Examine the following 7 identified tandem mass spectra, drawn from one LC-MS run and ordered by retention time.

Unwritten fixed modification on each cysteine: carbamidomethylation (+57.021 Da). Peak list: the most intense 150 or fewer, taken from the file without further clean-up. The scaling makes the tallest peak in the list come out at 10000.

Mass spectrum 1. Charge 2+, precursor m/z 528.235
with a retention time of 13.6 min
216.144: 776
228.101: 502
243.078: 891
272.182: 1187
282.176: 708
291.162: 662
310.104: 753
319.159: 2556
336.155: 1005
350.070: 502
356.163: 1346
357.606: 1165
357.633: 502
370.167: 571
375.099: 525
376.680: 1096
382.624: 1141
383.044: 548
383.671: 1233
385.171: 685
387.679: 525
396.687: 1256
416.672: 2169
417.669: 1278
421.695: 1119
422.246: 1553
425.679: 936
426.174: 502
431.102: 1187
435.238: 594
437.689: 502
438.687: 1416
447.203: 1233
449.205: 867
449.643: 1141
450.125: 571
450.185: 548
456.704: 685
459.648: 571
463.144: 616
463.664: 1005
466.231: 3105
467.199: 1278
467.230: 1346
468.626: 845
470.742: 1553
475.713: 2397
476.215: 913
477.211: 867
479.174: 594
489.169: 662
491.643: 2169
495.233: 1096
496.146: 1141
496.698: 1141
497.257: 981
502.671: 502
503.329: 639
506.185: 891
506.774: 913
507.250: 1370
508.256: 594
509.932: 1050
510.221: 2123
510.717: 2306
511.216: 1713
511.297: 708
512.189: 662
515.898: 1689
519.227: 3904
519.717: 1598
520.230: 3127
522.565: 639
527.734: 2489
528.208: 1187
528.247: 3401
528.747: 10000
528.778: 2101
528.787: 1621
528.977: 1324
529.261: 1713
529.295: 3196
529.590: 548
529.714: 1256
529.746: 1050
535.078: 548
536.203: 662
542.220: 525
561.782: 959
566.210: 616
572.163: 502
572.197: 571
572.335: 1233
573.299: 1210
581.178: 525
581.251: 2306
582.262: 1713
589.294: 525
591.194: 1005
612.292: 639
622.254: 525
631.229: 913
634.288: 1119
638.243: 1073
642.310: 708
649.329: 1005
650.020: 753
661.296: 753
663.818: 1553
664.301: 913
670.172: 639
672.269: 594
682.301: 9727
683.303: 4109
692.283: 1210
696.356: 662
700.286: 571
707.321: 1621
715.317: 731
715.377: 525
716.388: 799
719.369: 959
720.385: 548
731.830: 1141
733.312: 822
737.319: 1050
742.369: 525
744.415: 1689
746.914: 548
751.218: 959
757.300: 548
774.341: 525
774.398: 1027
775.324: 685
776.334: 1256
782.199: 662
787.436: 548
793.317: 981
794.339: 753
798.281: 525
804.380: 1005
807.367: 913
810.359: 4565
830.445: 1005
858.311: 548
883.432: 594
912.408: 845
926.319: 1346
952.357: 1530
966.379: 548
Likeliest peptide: NGTTTDFDGK
Chance of being right: 90%
Marked peaks: y3+ (319.159), y4+ (466.231), y5+ (581.251), y6+ (682.301), b7+ (737.319), y4-NH3+ (449.205), y6-H2O+ (664.301), y7-NH3++ (383.671), b4-H2O+ (356.163), precursor-H2O++ (519.227), precursor-NH3++ (519.717), internal-TDFD (479.174), y4+ 13C (467.230), y6+ 13C (683.303)

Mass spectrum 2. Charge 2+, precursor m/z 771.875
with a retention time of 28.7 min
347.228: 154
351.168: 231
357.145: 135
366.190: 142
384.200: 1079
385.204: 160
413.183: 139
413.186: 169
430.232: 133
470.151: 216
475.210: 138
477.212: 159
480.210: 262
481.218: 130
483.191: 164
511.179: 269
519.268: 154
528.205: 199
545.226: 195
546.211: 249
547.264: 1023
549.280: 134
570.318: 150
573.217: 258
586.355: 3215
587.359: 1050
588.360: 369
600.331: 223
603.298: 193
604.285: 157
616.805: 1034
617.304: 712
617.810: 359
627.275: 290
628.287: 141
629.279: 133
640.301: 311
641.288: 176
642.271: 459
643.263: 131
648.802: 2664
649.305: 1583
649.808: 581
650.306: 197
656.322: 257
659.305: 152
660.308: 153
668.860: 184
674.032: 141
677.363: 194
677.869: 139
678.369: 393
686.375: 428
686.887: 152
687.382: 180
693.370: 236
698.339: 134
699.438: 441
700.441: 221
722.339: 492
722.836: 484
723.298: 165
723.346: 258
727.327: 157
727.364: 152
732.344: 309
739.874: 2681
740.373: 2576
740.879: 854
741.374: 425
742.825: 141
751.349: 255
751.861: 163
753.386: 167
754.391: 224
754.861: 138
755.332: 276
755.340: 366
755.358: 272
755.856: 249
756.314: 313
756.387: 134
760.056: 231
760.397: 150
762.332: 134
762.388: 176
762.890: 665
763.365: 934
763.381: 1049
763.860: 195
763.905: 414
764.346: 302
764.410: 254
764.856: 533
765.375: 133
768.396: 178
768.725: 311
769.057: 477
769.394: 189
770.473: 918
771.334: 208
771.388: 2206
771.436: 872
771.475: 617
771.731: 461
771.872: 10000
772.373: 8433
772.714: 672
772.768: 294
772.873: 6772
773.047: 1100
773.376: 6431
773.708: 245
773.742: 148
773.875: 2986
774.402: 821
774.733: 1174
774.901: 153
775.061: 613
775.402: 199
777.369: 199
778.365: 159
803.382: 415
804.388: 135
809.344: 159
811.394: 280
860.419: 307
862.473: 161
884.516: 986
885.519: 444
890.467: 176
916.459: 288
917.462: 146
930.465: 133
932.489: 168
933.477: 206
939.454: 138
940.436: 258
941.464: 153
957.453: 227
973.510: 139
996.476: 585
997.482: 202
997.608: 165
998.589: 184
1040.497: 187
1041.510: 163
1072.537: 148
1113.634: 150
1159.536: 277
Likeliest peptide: VFHYGQAIFEGM[+15.9949]K
Chance of being right: 99%
Marked peaks: y3+ (351.168), y4+ (480.210), y5+ (627.275), y7+ (811.394), y8+ (939.454), y9+ (996.476), y10+ (1159.536), y11++ (648.802), y12++ (722.339), b3+ (384.200), b4+ (547.264), b5+ (604.285), b6+ (732.344), b7+ (803.382), b8+ (916.459), y11-CH4SO++ (616.805), b3-H2O+ (366.190), a4+ (519.268), precursor-CH4SO++ (739.874), precursor-NH3++ (763.365), precursor++ (771.872), b3+ 13C (385.204), y4+ 13C (481.218), y11-CH4SO++ 13C (617.304), y11-CH4SO++ 13C2 (617.810), y11++ 13C (649.305), y11++ 13C2 (649.808), y11++ 13C3 (650.306), y12++ 13C (722.836), precursor-CH4SO++ 13C (740.373), precursor-CH4SO++ 13C2 (740.879), precursor-NH3++ 13C (763.860), precursor++ 13C (772.373), precursor++ 13C2 (772.873), precursor++ 13C3 (773.376), b7+ 13C (804.388), b8+ 13C (917.462), y9+ 13C (997.482)

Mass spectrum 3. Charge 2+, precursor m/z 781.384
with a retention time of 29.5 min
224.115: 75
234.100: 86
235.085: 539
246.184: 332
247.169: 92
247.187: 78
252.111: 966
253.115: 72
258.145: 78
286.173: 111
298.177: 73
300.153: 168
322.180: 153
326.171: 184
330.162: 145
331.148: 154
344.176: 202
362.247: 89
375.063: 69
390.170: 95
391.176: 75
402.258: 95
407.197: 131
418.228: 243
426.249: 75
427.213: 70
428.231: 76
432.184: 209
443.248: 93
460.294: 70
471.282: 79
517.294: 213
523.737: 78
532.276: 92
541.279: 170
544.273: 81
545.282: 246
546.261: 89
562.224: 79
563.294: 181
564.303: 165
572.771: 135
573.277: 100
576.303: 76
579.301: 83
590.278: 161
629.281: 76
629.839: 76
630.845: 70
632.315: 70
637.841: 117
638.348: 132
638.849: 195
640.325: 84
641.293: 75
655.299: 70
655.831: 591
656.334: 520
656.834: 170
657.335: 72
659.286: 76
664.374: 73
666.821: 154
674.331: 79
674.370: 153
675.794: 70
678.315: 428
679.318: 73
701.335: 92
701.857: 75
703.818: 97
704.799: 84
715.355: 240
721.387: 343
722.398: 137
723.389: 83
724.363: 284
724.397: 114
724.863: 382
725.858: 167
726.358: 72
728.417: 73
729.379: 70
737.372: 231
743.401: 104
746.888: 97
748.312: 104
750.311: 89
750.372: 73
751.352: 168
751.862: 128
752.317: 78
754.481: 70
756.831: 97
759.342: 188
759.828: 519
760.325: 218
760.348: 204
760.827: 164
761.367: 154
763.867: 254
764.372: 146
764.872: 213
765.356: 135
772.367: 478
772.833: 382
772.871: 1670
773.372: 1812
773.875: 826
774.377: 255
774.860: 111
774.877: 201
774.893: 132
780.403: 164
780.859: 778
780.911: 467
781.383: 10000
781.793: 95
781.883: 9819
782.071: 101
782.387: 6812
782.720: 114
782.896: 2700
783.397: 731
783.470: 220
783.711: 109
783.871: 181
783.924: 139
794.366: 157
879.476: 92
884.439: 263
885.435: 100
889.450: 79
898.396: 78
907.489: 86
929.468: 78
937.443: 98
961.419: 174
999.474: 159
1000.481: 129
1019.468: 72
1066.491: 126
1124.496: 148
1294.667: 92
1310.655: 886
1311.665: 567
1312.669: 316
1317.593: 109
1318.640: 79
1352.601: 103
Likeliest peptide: NHPTIDYGFVGDVK
Chance of being right: 99%
Marked peaks: y2+ (246.184), y4+ (418.228), y5+ (517.294), y6+ (664.374), y7+ (721.387), y8+ (884.439), y9+ (999.474), y12+ (1310.655), y12++ (655.831), y13++ (724.363), b2+ (252.111), b5+ (563.294), b6+ (678.315), b8+ (898.396), b10++ (572.771), y3-NH3+ (344.176), y13-H2O++ (715.355), b2-H2O+ (234.100), b2-NH3+ (235.085), b3-H2O+ (331.148), b5-H2O+ (545.282), b5-NH3+ (546.261), a2+ (224.115), precursor-H2O++ (772.367), precursor-NH3++ (772.871), precursor++ (781.383), internal-TID (330.162), internal-PTID (427.213), internal-PTIDY (590.278), y2+ 13C (247.187), b2+ 13C (253.115), b10++ 13C (573.277), y12++ 13C (656.334), y12++ 13C2 (656.834), y12++ 13C3 (657.335), b6+ 13C (679.318), y13++ 13C (724.863), precursor-NH3++ 13C (773.372), precursor-NH3++ 13C2 (773.875), precursor-NH3++ 13C3 (774.377), precursor++ 13C (781.883), precursor++ 13C2 (782.387), y8+ 13C (885.435), y9+ 13C (1000.481), y12+ 13C (1311.665), y12+ 13C2 (1312.669)

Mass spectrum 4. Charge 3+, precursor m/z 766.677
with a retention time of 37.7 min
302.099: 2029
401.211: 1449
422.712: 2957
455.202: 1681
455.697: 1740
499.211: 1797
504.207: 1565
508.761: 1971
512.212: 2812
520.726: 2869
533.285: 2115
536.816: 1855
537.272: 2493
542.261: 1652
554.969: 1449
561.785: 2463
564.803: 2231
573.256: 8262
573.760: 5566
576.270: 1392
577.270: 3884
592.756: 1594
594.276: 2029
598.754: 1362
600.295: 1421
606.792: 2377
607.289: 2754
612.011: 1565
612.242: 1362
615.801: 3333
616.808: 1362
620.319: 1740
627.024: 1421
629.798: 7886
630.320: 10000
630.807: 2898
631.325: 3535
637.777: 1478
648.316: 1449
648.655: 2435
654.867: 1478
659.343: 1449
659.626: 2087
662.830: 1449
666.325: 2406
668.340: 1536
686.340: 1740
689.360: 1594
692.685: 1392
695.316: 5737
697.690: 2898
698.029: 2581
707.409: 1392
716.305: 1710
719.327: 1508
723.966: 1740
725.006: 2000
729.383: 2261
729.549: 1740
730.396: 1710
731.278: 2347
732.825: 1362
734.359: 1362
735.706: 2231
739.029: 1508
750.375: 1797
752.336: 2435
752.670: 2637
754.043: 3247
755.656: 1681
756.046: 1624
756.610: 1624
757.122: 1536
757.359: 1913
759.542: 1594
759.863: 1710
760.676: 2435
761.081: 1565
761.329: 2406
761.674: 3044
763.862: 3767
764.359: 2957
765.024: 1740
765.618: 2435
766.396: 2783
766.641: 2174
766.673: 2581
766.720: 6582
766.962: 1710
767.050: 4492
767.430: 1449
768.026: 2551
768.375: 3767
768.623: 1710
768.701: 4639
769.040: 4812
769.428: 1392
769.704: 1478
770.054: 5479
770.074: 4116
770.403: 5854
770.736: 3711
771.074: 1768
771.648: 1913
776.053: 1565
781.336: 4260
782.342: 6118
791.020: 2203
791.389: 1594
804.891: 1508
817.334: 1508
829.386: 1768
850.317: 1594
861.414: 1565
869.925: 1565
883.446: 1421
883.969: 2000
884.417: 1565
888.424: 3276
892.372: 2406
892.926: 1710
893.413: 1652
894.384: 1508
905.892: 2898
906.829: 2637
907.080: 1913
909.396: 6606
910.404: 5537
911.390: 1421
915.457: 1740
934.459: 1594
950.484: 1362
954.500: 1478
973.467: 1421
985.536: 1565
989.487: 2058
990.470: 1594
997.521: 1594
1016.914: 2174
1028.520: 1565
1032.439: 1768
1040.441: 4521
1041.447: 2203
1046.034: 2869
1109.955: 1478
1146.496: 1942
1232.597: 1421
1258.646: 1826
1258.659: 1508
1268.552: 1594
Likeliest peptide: SREGTVVDADDLMQDMTDTAK
Chance of being right: 99%
Marked peaks: y7+ (781.336), y8+ (909.396), y8++ (455.202), y9+ (1040.441), y9++ (520.726), y10++ (577.270), y11+ (1268.552), b6+ (630.320), b7+ (729.383), b8++ (422.712), b9+ (915.457), b11++ (573.256), b12++ (629.798), b13++ (695.316), y8-NH3+ (892.372), y9-NH3++ (512.212), b19-NH3++ (1032.439), precursor-H2O+++ (760.676), internal-DAD (302.099), b11++ 13C (573.760), b6+ 13C (631.325), y8+ 13C (910.404), y9+ 13C (1041.447)

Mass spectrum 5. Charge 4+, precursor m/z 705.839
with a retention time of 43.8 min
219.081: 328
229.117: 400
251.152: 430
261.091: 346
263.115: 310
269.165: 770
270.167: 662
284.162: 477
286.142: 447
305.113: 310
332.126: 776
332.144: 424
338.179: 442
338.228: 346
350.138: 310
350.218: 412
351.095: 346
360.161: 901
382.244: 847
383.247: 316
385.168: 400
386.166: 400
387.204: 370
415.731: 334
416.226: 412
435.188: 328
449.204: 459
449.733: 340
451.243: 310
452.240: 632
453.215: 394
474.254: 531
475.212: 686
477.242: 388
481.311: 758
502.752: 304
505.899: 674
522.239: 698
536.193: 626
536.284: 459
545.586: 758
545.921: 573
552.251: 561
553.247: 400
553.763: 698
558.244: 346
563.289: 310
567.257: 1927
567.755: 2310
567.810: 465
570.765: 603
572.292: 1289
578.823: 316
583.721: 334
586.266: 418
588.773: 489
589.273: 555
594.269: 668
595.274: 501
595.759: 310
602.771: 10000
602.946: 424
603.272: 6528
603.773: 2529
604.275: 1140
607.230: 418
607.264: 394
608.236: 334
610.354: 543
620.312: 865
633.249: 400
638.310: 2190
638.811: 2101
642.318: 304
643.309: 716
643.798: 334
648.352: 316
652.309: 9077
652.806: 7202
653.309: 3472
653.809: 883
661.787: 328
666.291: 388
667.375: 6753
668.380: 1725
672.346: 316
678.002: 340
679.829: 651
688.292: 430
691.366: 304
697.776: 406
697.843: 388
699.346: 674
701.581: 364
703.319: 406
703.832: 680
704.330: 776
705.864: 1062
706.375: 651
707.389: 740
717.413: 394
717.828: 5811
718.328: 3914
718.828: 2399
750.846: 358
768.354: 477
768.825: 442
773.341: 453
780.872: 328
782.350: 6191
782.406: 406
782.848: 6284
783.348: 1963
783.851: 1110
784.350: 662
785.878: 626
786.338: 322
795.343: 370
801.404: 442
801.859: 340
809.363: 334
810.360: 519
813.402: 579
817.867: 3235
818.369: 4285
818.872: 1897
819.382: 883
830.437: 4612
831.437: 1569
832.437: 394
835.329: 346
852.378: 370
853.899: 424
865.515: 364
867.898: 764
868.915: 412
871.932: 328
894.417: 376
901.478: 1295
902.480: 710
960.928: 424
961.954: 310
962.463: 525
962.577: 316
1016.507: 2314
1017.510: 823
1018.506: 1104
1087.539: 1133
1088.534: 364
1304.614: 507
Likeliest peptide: SIHPHPTM[+15.9949]SEAVMEAVADAYGEVIHL
Chance of being right: 99%
Marked peaks: y2+ (269.165), y3+ (382.244), y4+ (481.311), y5+ (610.354), y6+ (667.375), y7+ (830.437), y8+ (901.478), y8++ (451.243), y9+ (1016.507), y10+ (1087.539), b3+ (338.179), b5+ (572.292), b10++ (567.257), b11++ (602.771), b12++ (652.309), b13++ (717.828), b14++ (782.350), b15++ (817.867), b15+++ (545.586), y2-H2O+ (251.152), b10-H2O++ (558.244), b12-H2O++ (643.309), b14-H2O++ (773.341), precursor-NH3++++ (701.581), internal-EV (229.117), internal-ME (261.091), internal-VAD (286.142), internal-MEA (332.126), internal-VIH (350.218), internal-VME (360.161), internal-YGEV (449.204), y3+ 13C (383.247), b15+++ 13C (545.921), b10++ 13C (567.755), b11++ 13C (603.272), b11++ 13C2 (603.773), b11++ 13C3 (604.275), b12++ 13C (652.806), b12++ 13C2 (653.309), b12++ 13C3 (653.809), y6+ 13C (668.380), b13++ 13C (718.328), b13++ 13C2 (718.828), b14++ 13C (782.848), b14++ 13C2 (783.348), b14++ 13C3 (783.851), b15++ 13C (818.369), b15++ 13C2 (818.872), y7+ 13C (831.437), y7+ 13C2 (832.437), y8+ 13C (902.480), y9+ 13C (1017.510), y10+ 13C (1088.534)

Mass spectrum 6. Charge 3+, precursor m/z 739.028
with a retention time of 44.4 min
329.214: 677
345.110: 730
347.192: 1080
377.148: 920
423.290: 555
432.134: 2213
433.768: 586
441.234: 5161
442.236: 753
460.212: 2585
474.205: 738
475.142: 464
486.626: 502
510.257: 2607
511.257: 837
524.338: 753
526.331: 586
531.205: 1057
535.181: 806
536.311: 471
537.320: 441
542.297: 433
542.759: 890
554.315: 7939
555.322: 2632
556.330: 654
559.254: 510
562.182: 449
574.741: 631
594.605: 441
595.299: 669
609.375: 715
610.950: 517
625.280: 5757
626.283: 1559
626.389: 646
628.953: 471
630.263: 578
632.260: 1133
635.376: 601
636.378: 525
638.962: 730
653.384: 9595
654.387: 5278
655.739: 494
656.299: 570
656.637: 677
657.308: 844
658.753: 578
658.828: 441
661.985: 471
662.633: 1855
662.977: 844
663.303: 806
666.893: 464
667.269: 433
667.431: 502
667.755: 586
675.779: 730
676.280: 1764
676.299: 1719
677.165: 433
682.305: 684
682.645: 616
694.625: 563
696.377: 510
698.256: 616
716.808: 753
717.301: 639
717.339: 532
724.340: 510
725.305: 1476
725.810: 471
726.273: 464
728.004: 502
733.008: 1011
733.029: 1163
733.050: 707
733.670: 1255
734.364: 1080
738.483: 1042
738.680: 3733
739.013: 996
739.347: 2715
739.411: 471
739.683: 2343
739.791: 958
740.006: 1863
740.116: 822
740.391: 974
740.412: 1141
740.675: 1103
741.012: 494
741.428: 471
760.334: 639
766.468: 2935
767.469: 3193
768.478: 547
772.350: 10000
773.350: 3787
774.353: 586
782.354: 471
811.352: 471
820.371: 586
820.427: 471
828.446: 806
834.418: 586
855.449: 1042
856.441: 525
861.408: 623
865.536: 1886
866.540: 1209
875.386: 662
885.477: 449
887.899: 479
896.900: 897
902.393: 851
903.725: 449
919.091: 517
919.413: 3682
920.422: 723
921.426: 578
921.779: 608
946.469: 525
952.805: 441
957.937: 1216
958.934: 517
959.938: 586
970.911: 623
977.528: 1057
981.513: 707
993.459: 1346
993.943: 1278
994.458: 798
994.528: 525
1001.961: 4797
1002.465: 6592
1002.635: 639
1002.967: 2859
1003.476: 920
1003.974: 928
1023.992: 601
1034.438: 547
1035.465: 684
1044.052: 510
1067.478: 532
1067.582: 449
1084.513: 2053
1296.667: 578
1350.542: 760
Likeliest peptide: VLPITEIVSDNDFFDYEAK
Chance of being right: 99%
Marked peaks: y3+ (347.192), y4+ (510.257), y5+ (625.280), y6+ (772.350), y7+ (919.413), y7++ (460.212), y8+ (1034.438), y9++ (574.741), y10++ (632.260), y11+ (1350.542), y11++ (675.779), y12++ (725.305), y15++ (896.900), y17++ (1001.961), b4+ (423.290), b5+ (524.338), b6+ (653.384), b7+ (766.468), b8+ (865.536), b10+ (1067.582), b12+ (1296.667), y7-NH3+ (902.393), y11-NH3++ (667.269), y12-NH3++ (716.808), y15-H2O++ (887.899), y17-NH3++ (993.459), b6-H2O+ (635.376), precursor-H2O+++ (733.029), internal-SDND (432.134), internal-PITE (441.234), internal-PITEI (554.315), internal-PITE 13C (442.236), y4+ 13C (511.257), internal-PITEI 13C (555.322), internal-PITEI 13C2 (556.330), y5+ 13C (626.283), b6+ 13C (654.387), y12++ 13C (725.810), y6+ 13C (773.350), y6+ 13C2 (774.353), b8+ 13C (866.540), y7+ 13C (920.422), y7+ 13C2 (921.426), y17++ 13C (1002.465), y17++ 13C2 (1002.967), y17++ 13C3 (1003.476)

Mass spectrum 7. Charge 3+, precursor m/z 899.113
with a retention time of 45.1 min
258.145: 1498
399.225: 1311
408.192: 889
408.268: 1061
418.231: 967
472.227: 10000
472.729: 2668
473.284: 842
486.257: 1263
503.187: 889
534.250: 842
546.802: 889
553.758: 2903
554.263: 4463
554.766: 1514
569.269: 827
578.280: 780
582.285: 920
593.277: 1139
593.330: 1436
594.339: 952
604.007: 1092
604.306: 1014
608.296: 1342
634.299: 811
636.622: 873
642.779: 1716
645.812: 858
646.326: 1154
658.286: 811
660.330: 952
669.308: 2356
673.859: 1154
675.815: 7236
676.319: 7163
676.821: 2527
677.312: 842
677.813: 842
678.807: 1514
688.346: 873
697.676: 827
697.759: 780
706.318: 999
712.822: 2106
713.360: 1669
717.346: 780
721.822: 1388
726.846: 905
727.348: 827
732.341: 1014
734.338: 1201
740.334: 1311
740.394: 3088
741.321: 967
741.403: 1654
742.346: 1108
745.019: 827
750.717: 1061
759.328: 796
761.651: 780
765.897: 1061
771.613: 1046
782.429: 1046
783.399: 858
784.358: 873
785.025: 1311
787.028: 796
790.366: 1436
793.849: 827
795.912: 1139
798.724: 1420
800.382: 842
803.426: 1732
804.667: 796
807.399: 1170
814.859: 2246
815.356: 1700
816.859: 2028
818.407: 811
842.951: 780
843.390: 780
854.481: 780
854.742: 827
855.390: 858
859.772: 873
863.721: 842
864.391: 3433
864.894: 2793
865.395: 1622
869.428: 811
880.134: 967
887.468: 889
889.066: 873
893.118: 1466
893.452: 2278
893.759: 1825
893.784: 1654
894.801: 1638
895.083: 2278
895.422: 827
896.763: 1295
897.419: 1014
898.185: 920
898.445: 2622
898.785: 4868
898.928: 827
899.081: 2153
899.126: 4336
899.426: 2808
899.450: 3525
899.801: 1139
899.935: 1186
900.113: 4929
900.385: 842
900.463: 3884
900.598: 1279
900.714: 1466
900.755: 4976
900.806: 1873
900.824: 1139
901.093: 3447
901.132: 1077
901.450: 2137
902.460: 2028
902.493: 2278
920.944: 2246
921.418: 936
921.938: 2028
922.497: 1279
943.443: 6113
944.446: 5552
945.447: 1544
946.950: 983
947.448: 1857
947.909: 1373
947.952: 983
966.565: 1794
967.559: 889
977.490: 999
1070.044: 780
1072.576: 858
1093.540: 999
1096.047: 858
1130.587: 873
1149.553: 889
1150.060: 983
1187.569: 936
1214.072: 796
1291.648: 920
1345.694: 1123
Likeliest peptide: DGILYQIVLDNTPFYPEGGGQVGDK
Chance of being right: 90%
Marked peaks: y4+ (418.231), y7+ (660.330), y8+ (717.346), y10+ (943.443), y10++ (472.227), y11++ (553.758), y13++ (675.815), y17++ (897.419), y18++ (946.950), b4+ (399.225), b7+ (803.426), b8+ (902.493), b12+ (1345.694), a3+ (258.145), internal-PFY (408.192), y10++ 13C (472.729), y13++ 13C (676.319), y13++ 13C2 (676.821), y10+ 13C (944.446), y10+ 13C2 (945.447), y18++ 13C (947.448), y18++ 13C2 (947.952)

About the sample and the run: Organism: Flavobacterium sp. F52. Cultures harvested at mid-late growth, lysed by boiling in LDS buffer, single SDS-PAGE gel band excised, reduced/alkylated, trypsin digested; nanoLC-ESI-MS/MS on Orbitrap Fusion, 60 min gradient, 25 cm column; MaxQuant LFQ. The sample: material: whole cells; medium: minimal A medium with glucose. The protein sample was treated with trypsin for digestion. Analysis was carried out on Orbitrap Fusion.